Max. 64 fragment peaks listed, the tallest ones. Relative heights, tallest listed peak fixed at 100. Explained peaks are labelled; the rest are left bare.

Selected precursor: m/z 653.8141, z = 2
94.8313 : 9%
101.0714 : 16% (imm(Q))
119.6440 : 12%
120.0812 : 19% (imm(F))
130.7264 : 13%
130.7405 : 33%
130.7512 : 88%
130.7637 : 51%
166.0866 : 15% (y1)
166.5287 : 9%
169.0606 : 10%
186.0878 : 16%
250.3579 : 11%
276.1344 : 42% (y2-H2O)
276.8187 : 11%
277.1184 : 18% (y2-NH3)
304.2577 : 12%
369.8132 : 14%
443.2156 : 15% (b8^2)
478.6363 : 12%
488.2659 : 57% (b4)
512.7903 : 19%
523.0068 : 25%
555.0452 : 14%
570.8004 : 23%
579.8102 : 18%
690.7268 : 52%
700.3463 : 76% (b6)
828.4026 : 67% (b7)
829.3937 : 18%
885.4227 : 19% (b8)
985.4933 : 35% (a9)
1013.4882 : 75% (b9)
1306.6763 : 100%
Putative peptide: MRISPDQGQQF
Confidence in the match: 99%
Chemical formula: C55H87N17O18S
Calculated mass: 1305.6136 Da
Precursor error: +0.1 ppm
Bond coverage: 6 of 10
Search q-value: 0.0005
From protein: Clathrin heavy chain 1 (CLTC, Q00610)
Measured neutral mass: 1305.614 Da
Order taken from the database: M1-S4, P5-D6

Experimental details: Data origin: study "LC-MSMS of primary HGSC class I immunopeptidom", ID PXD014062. The sample material stems from Homo sapiens. Conditions of this sample: material: ovarian tumor tissue; clinical group: high-grade serous ovarian carcinoma; extract: MHC class I immunoprecipitated peptides (W6/32). These are peptides measured without any protease digest. Data acquired on Q Exactive HF.